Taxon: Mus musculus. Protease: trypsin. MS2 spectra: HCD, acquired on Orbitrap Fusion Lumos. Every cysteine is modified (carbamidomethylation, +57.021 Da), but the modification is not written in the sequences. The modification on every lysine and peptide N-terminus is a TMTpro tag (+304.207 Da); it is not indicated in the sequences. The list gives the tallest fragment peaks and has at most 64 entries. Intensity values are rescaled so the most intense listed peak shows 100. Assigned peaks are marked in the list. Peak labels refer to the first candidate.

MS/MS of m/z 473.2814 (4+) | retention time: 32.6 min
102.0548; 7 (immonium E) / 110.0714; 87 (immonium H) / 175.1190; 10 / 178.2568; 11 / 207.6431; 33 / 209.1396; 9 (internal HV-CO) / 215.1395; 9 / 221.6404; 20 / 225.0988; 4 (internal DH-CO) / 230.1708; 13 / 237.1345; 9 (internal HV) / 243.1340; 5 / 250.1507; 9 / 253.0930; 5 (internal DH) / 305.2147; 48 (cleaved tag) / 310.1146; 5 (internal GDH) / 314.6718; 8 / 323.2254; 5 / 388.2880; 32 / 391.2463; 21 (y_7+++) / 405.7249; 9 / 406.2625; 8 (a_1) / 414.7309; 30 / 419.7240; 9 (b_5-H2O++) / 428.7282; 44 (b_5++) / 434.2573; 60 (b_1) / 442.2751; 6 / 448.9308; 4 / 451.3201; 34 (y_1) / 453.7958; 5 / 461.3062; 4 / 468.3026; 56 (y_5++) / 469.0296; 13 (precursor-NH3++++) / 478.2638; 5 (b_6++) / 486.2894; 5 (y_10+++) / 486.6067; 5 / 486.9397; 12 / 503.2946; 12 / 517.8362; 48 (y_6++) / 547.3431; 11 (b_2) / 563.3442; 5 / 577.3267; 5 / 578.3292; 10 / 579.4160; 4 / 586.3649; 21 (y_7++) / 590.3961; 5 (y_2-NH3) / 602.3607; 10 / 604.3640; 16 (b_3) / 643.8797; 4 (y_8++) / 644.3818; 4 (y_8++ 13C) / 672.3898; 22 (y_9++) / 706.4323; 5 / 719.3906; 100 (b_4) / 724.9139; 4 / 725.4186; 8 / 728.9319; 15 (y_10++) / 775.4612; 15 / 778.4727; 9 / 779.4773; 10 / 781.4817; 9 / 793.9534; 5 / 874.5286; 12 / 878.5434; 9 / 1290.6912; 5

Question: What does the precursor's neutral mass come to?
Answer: 1889.096 Da, found by subtracting 1.00728 from the m/z and multiplying the difference by 4.

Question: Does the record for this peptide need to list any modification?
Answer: None.

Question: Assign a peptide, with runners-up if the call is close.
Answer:
1) ELGDHVTNLRK, 99%

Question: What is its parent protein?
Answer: Ferritin heavy chain (Fth1, P09528), residues 148 to 158.

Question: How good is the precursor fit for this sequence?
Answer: Taking 473.2818 as the calculated m/z, the error equals -0.8 ppm.

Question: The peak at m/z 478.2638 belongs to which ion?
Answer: The peak at m/z 478.2638 is assigned to b_6++, which represents the first 6 residues (ELGDHV), charge 2+.

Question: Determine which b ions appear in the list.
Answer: b1, b2, b3, b4, b5 and b6.